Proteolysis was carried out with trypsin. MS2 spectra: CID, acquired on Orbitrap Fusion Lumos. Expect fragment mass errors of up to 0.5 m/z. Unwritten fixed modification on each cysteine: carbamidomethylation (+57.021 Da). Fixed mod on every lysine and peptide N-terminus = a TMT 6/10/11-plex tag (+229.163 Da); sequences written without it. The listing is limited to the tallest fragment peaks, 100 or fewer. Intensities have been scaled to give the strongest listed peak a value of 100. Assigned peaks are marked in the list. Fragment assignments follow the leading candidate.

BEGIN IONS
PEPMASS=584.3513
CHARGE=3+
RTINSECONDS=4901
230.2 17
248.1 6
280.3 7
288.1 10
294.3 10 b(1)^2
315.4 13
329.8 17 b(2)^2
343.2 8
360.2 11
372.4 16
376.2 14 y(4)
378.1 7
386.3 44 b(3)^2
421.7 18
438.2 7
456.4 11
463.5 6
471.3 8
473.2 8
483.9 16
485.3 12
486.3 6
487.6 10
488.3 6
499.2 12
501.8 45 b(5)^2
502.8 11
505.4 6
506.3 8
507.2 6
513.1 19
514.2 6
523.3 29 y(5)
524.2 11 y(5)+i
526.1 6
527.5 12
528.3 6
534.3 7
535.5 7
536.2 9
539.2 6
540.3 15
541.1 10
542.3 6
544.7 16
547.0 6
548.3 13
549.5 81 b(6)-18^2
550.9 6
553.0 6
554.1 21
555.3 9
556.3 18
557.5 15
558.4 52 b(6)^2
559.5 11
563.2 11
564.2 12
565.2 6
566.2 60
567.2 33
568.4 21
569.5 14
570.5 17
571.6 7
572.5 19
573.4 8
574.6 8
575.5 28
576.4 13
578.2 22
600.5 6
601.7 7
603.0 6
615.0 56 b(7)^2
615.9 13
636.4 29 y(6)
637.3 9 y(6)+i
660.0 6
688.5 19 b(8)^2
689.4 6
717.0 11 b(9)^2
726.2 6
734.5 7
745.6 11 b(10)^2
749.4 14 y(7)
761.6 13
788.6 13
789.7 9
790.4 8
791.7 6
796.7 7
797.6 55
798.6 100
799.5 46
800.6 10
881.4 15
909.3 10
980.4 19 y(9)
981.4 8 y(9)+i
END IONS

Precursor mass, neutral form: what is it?
1750.032 Da, where the mass equals 3 times (m/z − 1.00728).

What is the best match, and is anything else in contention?
KAIACLLFGGSR
Probability correct: 0.99